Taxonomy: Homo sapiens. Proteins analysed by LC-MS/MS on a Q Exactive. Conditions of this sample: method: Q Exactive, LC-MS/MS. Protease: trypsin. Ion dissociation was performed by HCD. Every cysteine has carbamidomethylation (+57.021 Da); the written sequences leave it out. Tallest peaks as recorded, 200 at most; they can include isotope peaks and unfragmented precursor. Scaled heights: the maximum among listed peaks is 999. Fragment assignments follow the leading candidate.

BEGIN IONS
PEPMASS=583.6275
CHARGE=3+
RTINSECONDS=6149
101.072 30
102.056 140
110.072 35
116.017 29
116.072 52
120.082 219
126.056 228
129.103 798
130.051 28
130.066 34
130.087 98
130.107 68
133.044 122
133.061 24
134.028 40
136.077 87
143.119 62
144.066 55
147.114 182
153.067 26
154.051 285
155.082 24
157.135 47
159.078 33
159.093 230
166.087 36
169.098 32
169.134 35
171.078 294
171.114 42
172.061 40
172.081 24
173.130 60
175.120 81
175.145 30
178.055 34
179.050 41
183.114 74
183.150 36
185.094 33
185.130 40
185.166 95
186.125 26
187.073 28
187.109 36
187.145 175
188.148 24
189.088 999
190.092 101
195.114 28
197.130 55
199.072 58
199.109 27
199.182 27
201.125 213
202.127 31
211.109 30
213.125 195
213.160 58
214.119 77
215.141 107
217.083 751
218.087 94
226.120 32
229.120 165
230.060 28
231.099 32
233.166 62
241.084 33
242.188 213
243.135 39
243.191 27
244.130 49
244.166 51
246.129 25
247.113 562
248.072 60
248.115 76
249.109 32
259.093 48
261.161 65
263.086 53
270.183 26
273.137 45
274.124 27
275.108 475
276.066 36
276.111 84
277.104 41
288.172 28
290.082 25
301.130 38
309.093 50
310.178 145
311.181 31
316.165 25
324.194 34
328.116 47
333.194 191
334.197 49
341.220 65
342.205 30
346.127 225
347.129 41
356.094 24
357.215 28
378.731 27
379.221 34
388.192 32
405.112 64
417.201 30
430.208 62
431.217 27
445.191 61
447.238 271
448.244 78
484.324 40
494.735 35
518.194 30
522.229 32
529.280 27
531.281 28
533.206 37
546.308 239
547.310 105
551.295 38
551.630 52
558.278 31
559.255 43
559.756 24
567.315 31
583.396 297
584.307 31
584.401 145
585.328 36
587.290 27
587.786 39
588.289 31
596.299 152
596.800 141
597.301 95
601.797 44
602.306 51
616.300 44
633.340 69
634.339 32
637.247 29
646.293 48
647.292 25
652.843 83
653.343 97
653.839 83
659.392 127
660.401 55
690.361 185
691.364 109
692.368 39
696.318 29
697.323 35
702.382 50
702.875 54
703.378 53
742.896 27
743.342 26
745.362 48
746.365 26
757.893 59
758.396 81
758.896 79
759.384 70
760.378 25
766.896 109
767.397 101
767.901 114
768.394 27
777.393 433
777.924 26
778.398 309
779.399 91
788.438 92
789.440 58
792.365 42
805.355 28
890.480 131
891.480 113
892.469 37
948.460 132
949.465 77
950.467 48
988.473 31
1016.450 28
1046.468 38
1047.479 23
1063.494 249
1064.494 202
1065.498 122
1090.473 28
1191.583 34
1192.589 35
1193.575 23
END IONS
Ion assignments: 147.114 y1; 333.194 y2; 447.238 y3; 546.308 y4; 659.392 y5; 788.438 y6; 948.460 y7; 1063.494 y8; 1191.583 y9; 596.299 y9²⁺; 652.843 y10²⁺; 702.382 y11²⁺; 766.896 y12²⁺; 217.083 b2; 346.127 b3; 445.191 b4; 558.278 b5; 1090.473 b9; 129.103 y1-H2O; 130.087 y1-NH3; 316.165 y2-NH3; 430.208 y3-NH3; 529.280 y4-NH3; 1046.468 y8-NH3; 587.290 y9-H2O²⁺; 587.786 y9-NH3²⁺; 757.893 y12-H2O²⁺; 199.072 b2-H2O; 328.116 b3-H2O; 189.088 a2; 417.201 a4; 324.194 internal EVL-H2O; 342.205 internal EVL; 357.215 internal LKN[Deamidated]; 405.112 internal N[Deamidated]CE; 518.194 internal N[Deamidated]CEI; 533.206 internal KN[Deamidated]CE; 102.056 E immonium; 133.044 C(cam) immonium; 159.093 W immonium; 190.092 a2 isotope; 218.087 b2 isotope; 334.197 y2 isotope; 347.129 b3 isotope; 448.244 y3 isotope; 547.310 y4 isotope; 588.289 y9-NH3²⁺ isotope; 596.800 y9²⁺ isotope; 597.301 y9²⁺ 2nd isotope; 653.343 y10²⁺ isotope; 653.839 y10²⁺ 2nd isotope; 660.401 y5 isotope; 758.396 y12-H2O²⁺ isotope; 758.896 y12-H2O²⁺ 2nd isotope; 767.397 y12²⁺ isotope; 767.901 y12²⁺ 2nd isotope; 789.440 y6 isotope; 949.465 y7 isotope; 950.467 y7 2nd isotope; 1047.479 y8-NH3 isotope; 1064.494 y8 isotope; 1065.498 y8 2nd isotope; 1192.589 y9 isotope
Proposed peptide: SEEVLKN[Deamidated]CEIVNWK [near certain]
Formula: C76H121N19O26S; Order taken from the database: S1-E2